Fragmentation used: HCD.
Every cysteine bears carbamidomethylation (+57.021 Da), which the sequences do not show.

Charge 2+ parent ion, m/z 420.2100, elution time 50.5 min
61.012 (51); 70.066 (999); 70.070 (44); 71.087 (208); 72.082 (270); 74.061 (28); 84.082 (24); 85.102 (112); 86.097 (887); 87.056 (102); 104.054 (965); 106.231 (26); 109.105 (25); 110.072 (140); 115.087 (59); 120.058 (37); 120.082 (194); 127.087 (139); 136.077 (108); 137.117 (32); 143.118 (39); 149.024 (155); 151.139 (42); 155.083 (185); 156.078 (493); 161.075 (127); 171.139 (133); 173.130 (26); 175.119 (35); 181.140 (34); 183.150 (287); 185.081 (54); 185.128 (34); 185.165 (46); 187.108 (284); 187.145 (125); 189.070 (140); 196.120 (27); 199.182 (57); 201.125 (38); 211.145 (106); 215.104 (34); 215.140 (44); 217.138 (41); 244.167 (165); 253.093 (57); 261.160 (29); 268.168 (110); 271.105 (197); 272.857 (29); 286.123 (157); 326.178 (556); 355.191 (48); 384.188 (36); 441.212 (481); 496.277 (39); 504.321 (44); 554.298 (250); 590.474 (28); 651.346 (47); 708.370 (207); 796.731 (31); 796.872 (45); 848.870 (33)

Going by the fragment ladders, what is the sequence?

The uncharged mass of the precursor at m/z 420.2100 (2+) is 838.405 Da.

y-ion series, C-terminus onward, starting at 19.018 (water plus a proton):
y1 156.078: +137.060 = H
y2 271.105: +115.027 = D
y3 384.188: +113.083 = L/I
y4 441.212: +57.024 = G
y5 554.298: +113.086 = L/I
y6 651.346: +97.048 = P
y7 708.370: +57.024 = G
End of the y ladder to MH+: 131.04 = M

b ions: N-terminus first, starting mass one proton (1.007):
b2 189.070: +188.063 = a gap that may be G + M, or S + T (this step gives no order)
b3 286.123: +97.053 = P

Peptide match MGPLGLDH; calc. mass 838.401 Da. The masses do not tell L from I, so that choice is not read from the ladders.

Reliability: confident, 99%
Labelled peaks:
y1: 156.08
y2: 271.11
y3: 384.19
y4: 441.21
y5: 554.30
y6: 651.35
y6^2: 326.18
y7: 708.37
b2: 189.07
b3: 286.12
y2-18: 253.09
a2: 161.08
internal GP-28: 127.09
internal GP: 155.08
internal PL-28: 183.15
internal PL: 211.15
internal GPL: 268.17
internal PLGLD: 496.28
imm(P): 70.07
imm(L/I): 86.10
imm(M): 104.05
imm(H): 110.07